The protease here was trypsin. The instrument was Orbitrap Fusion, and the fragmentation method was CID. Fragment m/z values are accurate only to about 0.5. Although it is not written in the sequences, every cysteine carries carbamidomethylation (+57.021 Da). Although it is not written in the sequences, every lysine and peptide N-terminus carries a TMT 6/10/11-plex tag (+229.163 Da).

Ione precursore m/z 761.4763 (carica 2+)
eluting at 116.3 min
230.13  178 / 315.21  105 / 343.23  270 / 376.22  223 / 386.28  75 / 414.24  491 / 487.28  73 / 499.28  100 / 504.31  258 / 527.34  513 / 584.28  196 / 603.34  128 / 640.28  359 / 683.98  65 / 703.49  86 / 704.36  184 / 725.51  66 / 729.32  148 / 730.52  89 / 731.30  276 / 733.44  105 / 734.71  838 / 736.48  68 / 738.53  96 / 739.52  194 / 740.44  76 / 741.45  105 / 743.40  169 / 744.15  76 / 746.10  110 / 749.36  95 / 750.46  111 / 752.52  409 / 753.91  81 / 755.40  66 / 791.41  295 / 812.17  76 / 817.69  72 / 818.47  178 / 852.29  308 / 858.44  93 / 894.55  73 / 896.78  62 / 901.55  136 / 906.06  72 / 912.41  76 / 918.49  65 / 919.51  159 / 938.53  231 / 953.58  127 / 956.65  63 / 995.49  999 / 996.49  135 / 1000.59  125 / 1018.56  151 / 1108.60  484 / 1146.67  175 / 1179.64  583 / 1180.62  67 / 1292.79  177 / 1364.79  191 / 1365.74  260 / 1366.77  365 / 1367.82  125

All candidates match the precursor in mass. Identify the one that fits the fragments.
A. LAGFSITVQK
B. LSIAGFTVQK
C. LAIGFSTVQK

C (LAIGFSTVQK). Count of matched b and y ions: 13 for A, 10 for B and 18 for C.

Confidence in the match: very strong
Matched peaks: y_7+ 995.49, y_9+ 1179.64, b_3+ 527.34, b_2+ 414.24, y_8+ 1108.60, prec-H2O++ 752.52, y_5+ 791.41, b_5+ 731.30, b_1+ 343.23, y_2+ 504.31, y_6+ 938.53, y_1+ 376.22, b_4+ 584.28, y_4+ 704.36, b_6+ 818.47, b_9+ 1146.67, b_7+ 919.51, b_8+ 1018.56, b_7-H2O+ 901.55, y_7+ M+1 996.49, y_3+ 603.34, b_8-H2O+ 1000.59, a_1+ 315.21, a_3+ 499.28, a_2+ 386.28, y_2-NH3+ 487.28, y_9+ M+1 1180.62